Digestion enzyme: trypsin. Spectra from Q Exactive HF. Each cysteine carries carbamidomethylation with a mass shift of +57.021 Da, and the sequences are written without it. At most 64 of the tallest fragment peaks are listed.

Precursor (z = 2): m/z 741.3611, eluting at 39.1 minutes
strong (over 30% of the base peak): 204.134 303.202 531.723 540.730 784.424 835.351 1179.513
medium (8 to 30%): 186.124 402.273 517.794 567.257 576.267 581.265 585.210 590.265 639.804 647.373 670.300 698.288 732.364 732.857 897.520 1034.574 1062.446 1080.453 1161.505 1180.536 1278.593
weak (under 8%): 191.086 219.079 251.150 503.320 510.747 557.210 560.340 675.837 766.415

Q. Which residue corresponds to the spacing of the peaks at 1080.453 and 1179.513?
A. The peaks are 99.060 apart, matching valine (V) with residue mass 99.068.

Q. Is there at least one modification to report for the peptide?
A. Negative.

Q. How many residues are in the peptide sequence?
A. Peptide length = 15 residues.

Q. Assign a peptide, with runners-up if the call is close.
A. MSGGDHLHSGTVVGK (secure, 99%)

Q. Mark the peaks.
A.
204.134: y(2)+
303.202: y(3)+
402.273: y(4)+
503.320: y(5)+
560.340: y(6)+
647.373: y(7)+
784.424: y(8)+
897.520: y(9)+
1034.574: y(10)+
517.794: y(10)++
675.837: y(14)++
219.079: b(2)+
585.210: b(6)+
698.288: b(7)+
835.351: b(8)+
1080.453: b(11)+
540.730: b(11)++
1179.513: b(12)+
590.265: b(12)++
1278.593: b(13)+
639.804: b(13)++
186.124: y(2)-H2O+
766.415: y(8)-H2O+
1062.446: b(11)-H2O+
531.723: b(11)-H2O++
1161.505: b(12)-H2O+
581.265: b(12)-H2O++
191.086: a(2)+
557.210: a(6)+
670.300: a(7)+
732.364: p-H2O++
732.857: p-NH3++
251.150: internal HL

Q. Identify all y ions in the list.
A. y2, y3, y4, y5, y6, y7, y8, y9, y10 and y14.

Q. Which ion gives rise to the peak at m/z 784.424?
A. Ion y(8)+ is the peak at m/z 784.424: the last 8 residues (HSGTVVGK), charge 1+.

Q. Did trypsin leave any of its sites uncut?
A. No site was missed.

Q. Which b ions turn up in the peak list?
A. b2, b6, b7, b8, b11, b12 and b13.